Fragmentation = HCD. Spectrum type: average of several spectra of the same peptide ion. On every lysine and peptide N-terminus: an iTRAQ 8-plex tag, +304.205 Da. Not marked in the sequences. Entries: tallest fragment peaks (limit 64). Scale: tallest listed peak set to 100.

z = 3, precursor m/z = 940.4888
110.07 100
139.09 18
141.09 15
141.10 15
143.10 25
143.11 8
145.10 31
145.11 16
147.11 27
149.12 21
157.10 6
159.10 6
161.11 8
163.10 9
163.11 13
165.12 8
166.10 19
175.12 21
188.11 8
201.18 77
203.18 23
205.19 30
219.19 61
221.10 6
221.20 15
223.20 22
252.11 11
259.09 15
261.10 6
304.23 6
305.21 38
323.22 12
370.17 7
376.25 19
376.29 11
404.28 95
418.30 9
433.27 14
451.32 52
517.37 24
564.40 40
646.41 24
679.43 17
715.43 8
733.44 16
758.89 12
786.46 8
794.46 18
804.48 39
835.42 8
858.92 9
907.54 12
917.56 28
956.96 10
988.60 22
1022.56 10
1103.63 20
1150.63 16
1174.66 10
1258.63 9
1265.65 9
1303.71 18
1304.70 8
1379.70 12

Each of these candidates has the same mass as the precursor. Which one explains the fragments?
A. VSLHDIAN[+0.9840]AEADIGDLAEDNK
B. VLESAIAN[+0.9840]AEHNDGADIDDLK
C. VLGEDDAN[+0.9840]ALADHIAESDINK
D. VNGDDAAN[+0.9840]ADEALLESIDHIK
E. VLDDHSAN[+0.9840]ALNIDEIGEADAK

VLESAIAN[+0.9840]AEHNDGADIDDLK, candidate B.

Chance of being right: 99%
Assigned peaks: y1 (451.32) | y2 (564.40) | y3 (679.43) | y4 (794.46) | y5 (907.54) | y6 (1022.56) | y8 (1150.63) | y9 (1265.65) | y10 (1379.70) | y11++ (758.89) | y13++ (858.92) | b1 (404.28) | b2 (517.37) | b3 (646.41) | b4 (733.44) | b5 (804.48) | b6 (917.56) | b7 (988.60) | b8 (1103.63) | b9 (1174.66) | b10 (1303.71) | b13++ (835.42) | b16++ (956.96) | b4-H2O (715.43) | b5-H2O (786.46) | a1 (376.29) | int(HN) (252.11) | immonium H (110.07) | tag ion (305.21) | b10 isotope (1304.70)